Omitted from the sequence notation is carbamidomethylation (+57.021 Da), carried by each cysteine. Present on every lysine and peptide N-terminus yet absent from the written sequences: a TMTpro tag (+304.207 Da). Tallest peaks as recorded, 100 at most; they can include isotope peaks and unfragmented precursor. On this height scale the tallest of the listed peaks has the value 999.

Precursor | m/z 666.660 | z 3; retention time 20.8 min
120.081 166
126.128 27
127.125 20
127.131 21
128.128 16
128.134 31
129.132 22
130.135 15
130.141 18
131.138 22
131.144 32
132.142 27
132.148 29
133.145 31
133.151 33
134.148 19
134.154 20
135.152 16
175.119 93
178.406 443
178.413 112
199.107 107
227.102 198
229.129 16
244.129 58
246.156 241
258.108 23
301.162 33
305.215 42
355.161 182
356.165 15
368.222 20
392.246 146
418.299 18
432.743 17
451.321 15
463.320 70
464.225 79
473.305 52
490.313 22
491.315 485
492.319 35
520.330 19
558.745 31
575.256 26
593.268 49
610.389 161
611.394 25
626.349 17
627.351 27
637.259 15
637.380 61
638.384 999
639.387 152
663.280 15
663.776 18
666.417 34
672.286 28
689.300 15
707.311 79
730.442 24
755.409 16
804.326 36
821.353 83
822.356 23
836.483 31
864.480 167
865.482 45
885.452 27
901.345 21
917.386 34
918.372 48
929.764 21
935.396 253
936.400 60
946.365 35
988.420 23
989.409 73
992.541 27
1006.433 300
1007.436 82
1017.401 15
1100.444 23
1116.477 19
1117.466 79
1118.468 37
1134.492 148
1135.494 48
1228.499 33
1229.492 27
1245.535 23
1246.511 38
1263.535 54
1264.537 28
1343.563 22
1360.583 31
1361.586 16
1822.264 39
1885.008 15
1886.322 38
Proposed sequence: SVFPEQANNNEW(+31.99)AR (0.90)
Formula: C80[13C]7H129N23[15N]2O29; Calculated mass: 1996.9564 Da; Intensity explained: 82%; Backbone bonds with an ion: 13 of 13; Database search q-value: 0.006; Organism: Homo sapiens; Order not fixed by the main ion series: none
Identified fragments:
175.119: y1+
246.156: y2+
464.225: y3+
593.268: y4+
707.311: y5+
821.353: y6+
935.396: y7+
1006.433: y8+
1134.492: y9+
1263.535: y10+
1360.583: y11+
392.246: b1+
491.315: b2+
638.384: b3+
864.480: b5+
992.541: b6+
229.129: y2-NH3+
575.256: y4-H2O+
689.300: y5-H2O+
804.326: y6-NH3+
917.386: y7-H2O+
918.372: y7-NH3+
988.420: y8-H2O+
989.409: y8-NH3+
1116.477: y9-H2O+
1117.466: y9-NH3+
558.745: y9-H2O++
1245.535: y10-H2O+
1246.511: y10-NH3+
1343.563: y11-NH3+
672.286: y11-NH3++
473.305: b2-H2O+
463.320: a2+
610.389: a3+
836.483: a5+
199.107: int PE-CO
227.102: int PE
258.108: int EQ
355.161: int PEQ
120.081: imm F
305.215: cleaved tag
126.128: tag reporter
127.125: tag reporter
127.131: tag reporter
128.128: tag reporter
128.134: tag reporter
129.132: tag reporter
130.135: tag reporter
130.141: tag reporter
131.138: tag reporter
131.144: tag reporter
132.142: tag reporter
132.148: tag reporter
133.145: tag reporter
133.151: tag reporter
134.148: tag reporter
134.154: tag reporter
135.152: tag reporter
356.165: int PEQ isotope
492.319: b2+ isotope
611.394: a3+ isotope
639.387: b3+ isotope
822.356: y6+ isotope
865.482: b5+ isotope
936.400: y7+ isotope
1007.436: y8+ isotope
1118.468: y9-NH3+ isotope
1135.494: y9+ isotope
1264.537: y10+ isotope
1361.586: y11+ isotope

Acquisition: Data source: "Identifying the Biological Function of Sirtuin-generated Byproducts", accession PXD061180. Source species: Homo sapiens. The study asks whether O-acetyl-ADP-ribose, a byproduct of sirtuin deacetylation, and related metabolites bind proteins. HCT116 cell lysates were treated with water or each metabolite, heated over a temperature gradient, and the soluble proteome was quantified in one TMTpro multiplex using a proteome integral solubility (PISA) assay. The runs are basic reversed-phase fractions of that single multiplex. The sample: strain: HCT116; material: cell lysate; extract: soluble fraction after 48-58 °C heat gradient; multiplexed treatments: water control, O-acetyl-ADP-ribose, ADP-ribose, nicotinamide, NAD, AMP (1 mM each). Enzymatic digestion was performed using trypsin. The instrument in this experiment was Orbitrap Fusion Lumos; ions were fragmented by HCD.